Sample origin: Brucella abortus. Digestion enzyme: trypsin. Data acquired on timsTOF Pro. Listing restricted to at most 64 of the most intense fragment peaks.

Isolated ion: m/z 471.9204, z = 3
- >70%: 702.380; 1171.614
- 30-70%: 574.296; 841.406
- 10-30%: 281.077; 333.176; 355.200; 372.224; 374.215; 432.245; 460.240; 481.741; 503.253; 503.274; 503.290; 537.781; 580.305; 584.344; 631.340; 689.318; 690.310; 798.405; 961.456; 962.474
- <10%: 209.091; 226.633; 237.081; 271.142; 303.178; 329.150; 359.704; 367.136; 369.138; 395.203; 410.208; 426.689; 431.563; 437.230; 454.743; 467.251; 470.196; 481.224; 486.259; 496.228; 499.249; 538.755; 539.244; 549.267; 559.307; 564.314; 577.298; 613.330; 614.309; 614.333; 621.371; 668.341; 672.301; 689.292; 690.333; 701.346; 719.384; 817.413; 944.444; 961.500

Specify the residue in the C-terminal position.
Arginine, written R.

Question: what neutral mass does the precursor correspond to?
Result 1412.739 Da; calc: (m/z − 1.00728) × 3.

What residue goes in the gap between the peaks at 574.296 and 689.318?
The gap amounts to 115.022; the matching residue is aspartate (D) at residue mass 115.027.

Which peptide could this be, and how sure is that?
NKPLGSKDAEAAGR (very strong)

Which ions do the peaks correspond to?
y3 at 303.178, y4 at 374.215, y5 at 503.253, y6 at 574.296, y7 at 689.318, y8 at 817.413, y10 at 961.456, y11 2+ at 537.781, y12 at 1171.614, y7-NH3 at 672.301, y10-NH3 at 944.444, y12-H2O 2+ at 577.298, b6-NH3 at 580.305, int(PLGS) at 355.200

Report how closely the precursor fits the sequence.
Computed m/z 471.9197, giving +1.5 ppm error.

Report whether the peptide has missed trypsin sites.
No cut occurred after K7, so the count is 1.

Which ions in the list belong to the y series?
y3, y4, y5, y6, y7, y8, y10, y11 and y12.